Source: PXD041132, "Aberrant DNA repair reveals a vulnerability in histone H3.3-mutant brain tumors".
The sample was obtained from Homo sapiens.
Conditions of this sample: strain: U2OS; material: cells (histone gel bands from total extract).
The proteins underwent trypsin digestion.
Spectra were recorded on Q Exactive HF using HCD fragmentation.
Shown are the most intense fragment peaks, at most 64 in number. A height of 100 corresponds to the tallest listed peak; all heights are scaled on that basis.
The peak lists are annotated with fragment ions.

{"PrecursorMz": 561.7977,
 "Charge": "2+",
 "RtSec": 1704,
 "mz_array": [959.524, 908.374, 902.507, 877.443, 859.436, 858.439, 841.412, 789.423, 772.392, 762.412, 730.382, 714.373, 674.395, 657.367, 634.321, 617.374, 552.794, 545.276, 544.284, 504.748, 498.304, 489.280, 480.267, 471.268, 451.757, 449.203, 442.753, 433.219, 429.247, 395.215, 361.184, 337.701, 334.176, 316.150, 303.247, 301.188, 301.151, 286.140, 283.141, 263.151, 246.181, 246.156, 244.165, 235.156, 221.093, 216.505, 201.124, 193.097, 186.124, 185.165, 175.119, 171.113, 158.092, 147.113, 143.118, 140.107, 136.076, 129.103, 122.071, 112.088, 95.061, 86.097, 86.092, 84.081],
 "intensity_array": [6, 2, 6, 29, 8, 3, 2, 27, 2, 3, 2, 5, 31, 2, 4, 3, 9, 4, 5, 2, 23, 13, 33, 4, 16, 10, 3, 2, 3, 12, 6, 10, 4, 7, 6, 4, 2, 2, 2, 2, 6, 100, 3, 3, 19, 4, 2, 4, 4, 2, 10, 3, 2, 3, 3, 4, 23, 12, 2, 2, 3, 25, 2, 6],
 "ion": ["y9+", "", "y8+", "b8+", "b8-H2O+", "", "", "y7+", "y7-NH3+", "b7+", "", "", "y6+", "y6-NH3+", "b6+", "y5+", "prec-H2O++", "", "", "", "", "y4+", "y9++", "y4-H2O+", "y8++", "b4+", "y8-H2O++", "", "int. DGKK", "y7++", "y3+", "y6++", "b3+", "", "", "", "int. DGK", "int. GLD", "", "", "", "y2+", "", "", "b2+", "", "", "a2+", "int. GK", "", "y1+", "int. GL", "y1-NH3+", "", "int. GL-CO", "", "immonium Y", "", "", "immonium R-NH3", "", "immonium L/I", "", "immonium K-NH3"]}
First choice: YGLDGKKDAR
Probability correct: 99%
Chemical formula: C48H79N15O16
Calculated mass: 1121.5829 Da
Explained intensity: 80%
Bonds covered: 9 of 9
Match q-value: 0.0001
Protein match: Alpha-2-macroglobulin receptor-associated protein (LRPAP1, P30533)
Position in protein: 122-131
Organism: Homo sapiens
Neutral mass: 1121.581 Da
Stretches of unproven order: none